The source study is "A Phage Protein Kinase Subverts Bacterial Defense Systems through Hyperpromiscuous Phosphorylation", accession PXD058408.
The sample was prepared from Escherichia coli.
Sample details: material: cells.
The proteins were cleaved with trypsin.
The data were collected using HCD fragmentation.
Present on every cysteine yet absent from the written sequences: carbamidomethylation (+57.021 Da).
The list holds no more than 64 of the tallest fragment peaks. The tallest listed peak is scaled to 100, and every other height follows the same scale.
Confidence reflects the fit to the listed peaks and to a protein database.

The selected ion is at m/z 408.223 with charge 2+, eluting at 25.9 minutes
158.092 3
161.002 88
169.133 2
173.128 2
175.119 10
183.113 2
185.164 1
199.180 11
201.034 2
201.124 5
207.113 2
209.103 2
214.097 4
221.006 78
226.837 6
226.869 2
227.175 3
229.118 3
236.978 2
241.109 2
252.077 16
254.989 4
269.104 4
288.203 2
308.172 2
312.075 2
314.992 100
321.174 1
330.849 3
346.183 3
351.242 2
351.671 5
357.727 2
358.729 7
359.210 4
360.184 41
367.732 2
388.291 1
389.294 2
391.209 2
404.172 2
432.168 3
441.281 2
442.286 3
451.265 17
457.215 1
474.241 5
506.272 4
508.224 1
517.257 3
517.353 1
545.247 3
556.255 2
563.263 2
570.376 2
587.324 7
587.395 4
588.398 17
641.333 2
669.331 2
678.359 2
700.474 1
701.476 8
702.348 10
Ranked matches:
1. LDLQNGR: highly likely, 90%
Explained intensity: 9%; Species: Escherichia coli
Identified fragments:
158.092 3 y1-17
161.002 88 unknown
169.133 2 unknown
173.128 2 unknown
175.119 10 y1
183.113 2 unknown
185.164 1 unknown
199.180 11 unknown
201.034 2 unknown
201.124 5 a2
207.113 2 unknown
209.103 2 unknown
214.097 4 unknown
221.006 78 unknown
226.837 6 unknown
226.869 2 unknown
227.175 3 unknown
229.118 3 b2
236.978 2 unknown
241.109 2 unknown
252.077 16 unknown
254.989 4 unknown
269.104 4 unknown
288.203 2 unknown
308.172 2 unknown
312.075 2 unknown
314.992 100 unknown
321.174 1 unknown
330.849 3 unknown
346.183 3 y3
351.242 2 unknown
351.671 5 unknown
357.727 2 unknown
358.729 7 unknown
359.210 4 unknown
360.184 41 unknown
367.732 2 unknown
388.291 1 unknown
389.294 2 unknown
391.209 2 unknown
404.172 2 unknown
432.168 3 unknown
441.281 2 unknown
442.286 3 unknown
451.265 17 unknown
457.215 1 y4-17
474.241 5 y4
506.272 4 unknown
508.224 1 unknown
517.257 3 unknown
517.353 1 unknown
545.247 3 unknown
556.255 2 unknown
563.263 2 unknown
570.376 2 unknown
587.324 7 y5
587.395 4 unknown
588.398 17 unknown
641.333 2 unknown
669.331 2 unknown
678.359 2 unknown
700.474 1 unknown
701.476 8 unknown
702.348 10 y6